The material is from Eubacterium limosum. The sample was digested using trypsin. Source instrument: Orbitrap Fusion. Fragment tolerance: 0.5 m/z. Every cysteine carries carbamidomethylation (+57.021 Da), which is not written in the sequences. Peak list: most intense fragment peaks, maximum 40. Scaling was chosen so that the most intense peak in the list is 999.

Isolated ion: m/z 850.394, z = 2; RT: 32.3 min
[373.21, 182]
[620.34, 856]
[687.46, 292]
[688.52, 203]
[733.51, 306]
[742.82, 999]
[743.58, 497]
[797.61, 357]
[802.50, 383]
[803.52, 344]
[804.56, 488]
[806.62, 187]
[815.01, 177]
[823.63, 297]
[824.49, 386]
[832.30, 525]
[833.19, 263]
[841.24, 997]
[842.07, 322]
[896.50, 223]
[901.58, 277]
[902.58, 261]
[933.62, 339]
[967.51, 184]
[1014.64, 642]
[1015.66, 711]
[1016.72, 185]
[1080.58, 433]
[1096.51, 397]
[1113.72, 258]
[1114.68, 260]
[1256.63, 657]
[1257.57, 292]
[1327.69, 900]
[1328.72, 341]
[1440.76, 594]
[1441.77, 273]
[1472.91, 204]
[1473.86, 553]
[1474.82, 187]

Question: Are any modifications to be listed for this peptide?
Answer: No, nothing to report.

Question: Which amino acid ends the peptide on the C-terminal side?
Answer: That is lysine (K).

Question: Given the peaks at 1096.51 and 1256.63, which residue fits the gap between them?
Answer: The residue matching the gap of 160.12 is cysteine (C) with carbamidomethylation, residue mass 160.03.

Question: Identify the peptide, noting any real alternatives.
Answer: MQIACYEALGLDGMK [99%]

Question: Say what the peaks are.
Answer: 373.21 [b3]; 620.34 [y6]; 733.51 [y7]; 804.56 [y8]; 841.24 [precursor-H2O 2+]; 896.50 [b7]; 933.62 [y9]; 967.51 [b8]; 1080.58 [b9]; 1096.51 [y10]; 1256.63 [y11]; 1257.57 [y11 M+1]; 1327.69 [y12]; 1328.72 [y12 M+1]; 1440.76 [y13]; 1441.77 [y13 M+1]